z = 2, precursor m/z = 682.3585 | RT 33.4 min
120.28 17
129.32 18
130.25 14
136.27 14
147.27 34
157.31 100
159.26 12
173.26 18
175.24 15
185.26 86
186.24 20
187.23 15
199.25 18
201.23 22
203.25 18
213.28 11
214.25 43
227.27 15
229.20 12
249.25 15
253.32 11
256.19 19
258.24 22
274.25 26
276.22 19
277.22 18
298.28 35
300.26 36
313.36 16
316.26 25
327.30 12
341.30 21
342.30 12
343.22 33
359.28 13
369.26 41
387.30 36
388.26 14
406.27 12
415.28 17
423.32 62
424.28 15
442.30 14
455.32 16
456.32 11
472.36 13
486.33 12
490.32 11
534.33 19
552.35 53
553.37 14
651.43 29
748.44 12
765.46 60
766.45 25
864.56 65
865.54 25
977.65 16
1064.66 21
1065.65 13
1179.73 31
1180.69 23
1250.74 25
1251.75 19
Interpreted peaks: [(147.27, "y1 +K"), (276.22, "y2 +E"), (423.32, "y3 +F"), (552.35, "y4 +E"), (651.43, "y5 +V"), (765.46, "y6 +N"), (864.56, "y7 +V"), (977.65, "y8 +L"), (1064.66, "y9 +S"), (1179.73, "y10 +D"), (1250.74, "y11 +A"), (185.26, "b2 +IA"), (300.26, "b3 +D"), (387.30, "b4 +S"), (258.24, "y2-H2O"), (406.27, "y3-NH3"), (534.33, "y4-H2O"), (748.44, "y6-NH3"), (369.26, "b4-H2O"), (157.31, "a2"), (359.28, "a4"), (472.36, "a5"), (120.28, "immonium F"), (424.28, "y3 13C"), (553.37, "y4 13C"), (766.45, "y6 13C"), (865.54, "y7 13C"), (1065.65, "y9 13C"), (1180.69, "y10 13C"), (1251.75, "y11 13C")]
Plausible peptides:
* IADSLVNVEFEK (confidence 99%)
Calculated monoisotopic mass: 1362.7031 Da; Precursor error: -0.5 ppm; Matched intensity: 61%; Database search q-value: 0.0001; Source protein: Apolipophorins (LOC408961, A0A7M7SQ18); Measured neutral mass: 1362.702 Da

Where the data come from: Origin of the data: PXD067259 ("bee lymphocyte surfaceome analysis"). Material from Apis mellifera was analysed. Sample details: material: hemocytes; extract: cell-surface tryptic shaving peptides. Protein cleavage by trypsin. Spectra were recorded on Orbitrap Exploris 240 using HCD fragmentation. The fragment scans are low resolution (about ±0.5 m/z).